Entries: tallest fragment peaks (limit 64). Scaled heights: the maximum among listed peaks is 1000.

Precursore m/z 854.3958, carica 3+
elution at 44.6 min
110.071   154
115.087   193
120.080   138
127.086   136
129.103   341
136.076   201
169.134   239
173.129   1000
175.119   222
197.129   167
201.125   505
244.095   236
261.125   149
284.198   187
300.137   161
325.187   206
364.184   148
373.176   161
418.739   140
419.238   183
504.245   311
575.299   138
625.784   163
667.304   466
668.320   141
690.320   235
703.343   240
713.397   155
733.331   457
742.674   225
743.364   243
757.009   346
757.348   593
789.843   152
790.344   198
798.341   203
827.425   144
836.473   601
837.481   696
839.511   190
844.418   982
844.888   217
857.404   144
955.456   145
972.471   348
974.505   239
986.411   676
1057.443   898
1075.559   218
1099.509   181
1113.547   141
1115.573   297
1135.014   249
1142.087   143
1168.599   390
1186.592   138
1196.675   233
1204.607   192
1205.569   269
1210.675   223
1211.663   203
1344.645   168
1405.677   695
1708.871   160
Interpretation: TVYLVHNFTESGGVAMGMYNQDK, confident, 99%
Mods: none
Chemical formula: C112H169N29O36S2
Theoretical neutral mass: 2560.1726 Da
Share of listed intensity explained: 40%
Cleavages seen: 13 of 22
Protein match: Isocitrate dehydrogenase [NADP] cytoplasmic (IDH1, Q9XSG3)
Position in protein: 165-187
Organism: Bos taurus
Neutral mass: 2560.166 Da
Order taken from the database: T1-V2, L4-H6, S11-G13, M16-G17, N20-K23
Fragment ions: 173.13 a2+; 1057.44 y9+; 1405.68 b13+; 986.41 y8+; 201.13 b2+; 667.30 y5+; 129.10 y1-H2O+; 504.25 y4+; 703.34 b13++; 974.51 b8+; 1075.56 b9+; 798.34 y6+; 136.08 immonium Y; 1204.61 b10+; 1099.51 y20++; 373.18 y3-NH3+; 713.40 b6+; 110.07 immonium H; 364.18 b3+; 827.43 b7+; 1186.59 b10-H2O+; 120.08 immonium F

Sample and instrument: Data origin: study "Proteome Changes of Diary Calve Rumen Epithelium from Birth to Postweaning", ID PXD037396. Sample from Bos taurus. Proteins were digested with trypsin. Spectra from Q Exactive HF, fragmentation method HCD.